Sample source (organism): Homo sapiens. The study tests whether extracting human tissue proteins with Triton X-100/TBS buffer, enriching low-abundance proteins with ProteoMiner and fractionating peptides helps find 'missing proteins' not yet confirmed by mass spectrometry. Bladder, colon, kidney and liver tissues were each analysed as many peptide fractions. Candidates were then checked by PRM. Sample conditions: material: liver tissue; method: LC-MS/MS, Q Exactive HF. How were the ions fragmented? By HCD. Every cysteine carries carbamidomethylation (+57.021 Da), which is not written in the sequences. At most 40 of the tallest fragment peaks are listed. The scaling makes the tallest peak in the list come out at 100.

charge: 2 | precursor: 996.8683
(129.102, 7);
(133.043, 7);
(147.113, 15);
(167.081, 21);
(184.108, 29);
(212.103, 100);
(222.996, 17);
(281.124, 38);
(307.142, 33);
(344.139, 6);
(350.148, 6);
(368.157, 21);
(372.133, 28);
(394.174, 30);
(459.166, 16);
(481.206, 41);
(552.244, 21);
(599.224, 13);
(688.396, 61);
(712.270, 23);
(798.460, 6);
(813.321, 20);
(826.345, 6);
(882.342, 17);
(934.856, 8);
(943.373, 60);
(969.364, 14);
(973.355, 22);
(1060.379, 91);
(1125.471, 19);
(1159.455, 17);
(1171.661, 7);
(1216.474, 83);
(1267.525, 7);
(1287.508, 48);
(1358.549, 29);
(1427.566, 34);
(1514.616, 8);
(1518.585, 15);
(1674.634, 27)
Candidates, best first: {"(+42.01)-NCSCAAAGVSCTCASSCK": 0.99}
Elemental formula: C72H121N25O31S5
Monoisotopic mass: 1991.7264 Da
Precursor mass error: -2.2 ppm
Matched intensity: 45%
Bond coverage: 13 of 17
Neutral mass: 1991.722 Da
Order not shown by the fragments: N1-A5
Identified fragments: 129.102 -> y1-H2O, 133.043 -> imm C(cam), 147.113 -> y1, 307.142 -> y2, 394.174 -> y3, 481.206 -> y4, 552.244 -> y5, 712.270 -> y6, 813.321 -> y7, 973.355 -> y8, 1060.379 -> y9, 1159.455 -> y10, 1216.474 -> y11, 1287.508 -> y12, 1358.549 -> y13